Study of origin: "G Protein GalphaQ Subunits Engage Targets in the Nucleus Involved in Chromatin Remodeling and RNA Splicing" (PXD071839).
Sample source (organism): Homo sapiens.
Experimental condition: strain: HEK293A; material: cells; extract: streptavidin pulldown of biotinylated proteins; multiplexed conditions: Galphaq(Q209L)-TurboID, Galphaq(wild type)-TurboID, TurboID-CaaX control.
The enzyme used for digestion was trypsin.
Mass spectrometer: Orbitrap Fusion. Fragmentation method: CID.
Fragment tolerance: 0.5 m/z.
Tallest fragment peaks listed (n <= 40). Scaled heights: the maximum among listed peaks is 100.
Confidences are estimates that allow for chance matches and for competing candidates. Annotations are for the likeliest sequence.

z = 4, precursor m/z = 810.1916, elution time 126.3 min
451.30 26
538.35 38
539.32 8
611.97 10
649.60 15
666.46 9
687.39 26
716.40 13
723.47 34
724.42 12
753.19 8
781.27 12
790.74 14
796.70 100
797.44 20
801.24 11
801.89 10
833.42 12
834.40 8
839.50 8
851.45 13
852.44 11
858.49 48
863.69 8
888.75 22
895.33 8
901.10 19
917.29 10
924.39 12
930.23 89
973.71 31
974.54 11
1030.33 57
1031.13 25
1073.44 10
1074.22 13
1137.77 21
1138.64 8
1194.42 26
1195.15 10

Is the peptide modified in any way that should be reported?
Yes, namely a TMTpro tag on the N-terminus and a TMTpro tag on K24.

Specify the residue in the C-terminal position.
Residue: lysine (K).

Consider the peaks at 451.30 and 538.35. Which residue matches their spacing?
The gap comes to 87.05. The residue that fits is serine (S), residue mass 87.03.

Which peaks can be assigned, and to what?
m/z 451.30: y1 +K(+304.21)
m/z 538.35: y2 +S
m/z 666.46: y3 +Q
m/z 723.47: y4 +G
m/z 851.45: y5 +Q
m/z 839.50: y13²⁺
m/z 781.27: b11²⁺
m/z 888.75: b13²⁺ +SQ
m/z 917.29: b14²⁺ +G
m/z 973.71: b15²⁺ +L
m/z 1030.33: b16²⁺ +L
m/z 1073.44: b17²⁺ +S
m/z 1137.77: b18²⁺ +Q
m/z 1194.42: b19²⁺ +L
m/z 833.42: y5-H2O
m/z 895.33: y14-NH3²⁺
m/z 539.32: y2+i
m/z 724.42: y4+i

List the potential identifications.
1. (+304.21)-SQGLSQLYHNQSQGLLSQLQGQSK(+304.21) (prob. 99%)

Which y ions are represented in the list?
y1, y2, y3, y4, y5 and y13.

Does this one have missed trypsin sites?
Count: 0.

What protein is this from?
Eukaryotic translation initiation factor 4 gamma 2 (EIF4G2, P78344), residues 432 to 455.